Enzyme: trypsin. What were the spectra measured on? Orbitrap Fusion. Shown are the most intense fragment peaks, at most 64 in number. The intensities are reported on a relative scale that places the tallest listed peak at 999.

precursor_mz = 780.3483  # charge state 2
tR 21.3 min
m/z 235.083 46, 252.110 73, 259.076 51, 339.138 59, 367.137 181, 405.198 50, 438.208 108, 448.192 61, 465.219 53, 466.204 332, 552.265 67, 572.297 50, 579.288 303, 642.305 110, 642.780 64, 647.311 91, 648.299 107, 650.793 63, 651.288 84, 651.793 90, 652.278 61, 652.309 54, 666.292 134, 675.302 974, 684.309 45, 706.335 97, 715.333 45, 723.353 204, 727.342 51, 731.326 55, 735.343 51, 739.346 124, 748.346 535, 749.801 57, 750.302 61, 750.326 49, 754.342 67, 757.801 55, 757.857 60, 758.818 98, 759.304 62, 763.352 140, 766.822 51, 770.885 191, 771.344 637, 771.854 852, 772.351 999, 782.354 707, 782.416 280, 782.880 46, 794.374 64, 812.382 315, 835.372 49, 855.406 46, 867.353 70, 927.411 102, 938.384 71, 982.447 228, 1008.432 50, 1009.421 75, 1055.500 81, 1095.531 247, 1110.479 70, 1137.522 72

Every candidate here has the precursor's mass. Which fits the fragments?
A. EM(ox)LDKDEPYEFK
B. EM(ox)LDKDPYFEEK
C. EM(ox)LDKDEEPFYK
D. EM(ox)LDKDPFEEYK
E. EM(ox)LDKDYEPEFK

B, EM(ox)LDKDPYFEEK.

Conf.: near certain, 99%
Interpreted peaks: 259.08 (b2-H2O), 405.20 (y3), 552.27 (y4), 642.31 (y10++), 642.78 (b10++), 715.33 (y5), 748.35 (p-CH4SO++), 771.34 (p-H2O++), 794.37 (y6-H2O), 812.38 (y6), 927.41 (y7), 1008.43 (b8), 1055.50 (y8)